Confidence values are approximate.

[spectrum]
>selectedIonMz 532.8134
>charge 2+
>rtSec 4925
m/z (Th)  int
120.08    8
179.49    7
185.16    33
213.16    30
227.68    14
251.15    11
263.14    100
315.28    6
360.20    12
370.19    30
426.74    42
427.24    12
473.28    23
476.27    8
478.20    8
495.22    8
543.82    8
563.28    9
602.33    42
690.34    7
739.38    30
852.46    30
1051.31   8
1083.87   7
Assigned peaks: {"y4": 360.20, "y5 +L": 473.28, "y6 +E": 602.33, "y7 +H": 739.38, "y7++": 370.19, "y8 +L": 852.46, "y8++": 426.74, "y9++ +V": 476.27, "b2 +LV": 213.16, "a2": 185.16, "internal LH": 251.15}
Peptide matches: {"LVLHELGAGR": "near certain, 99%"}
Mods: none | Chemical formula: C47H81N15O13 | Monoisotopic mass: 1063.6138 Da | Bonds covered: 6 of 9 | Protein match: Thymidine phosphorylase (TYMP, P19971) | Protein's organism: Homo sapiens | Observed mass: 1063.612 Da | Termini: one end was not made by the enzyme | Stretches of unproven order: G7-R10

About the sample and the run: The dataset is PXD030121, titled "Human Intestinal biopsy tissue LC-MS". The origin of the sample is Homo sapiens. Experimental condition: material: colon biopsy tissue; clinical group: severe ulcerative colitis; treatment: none (no infliximab history). Digested with trypsin. The instrument in this experiment was Orbitrap Exploris 480; ions were fragmented by HCD.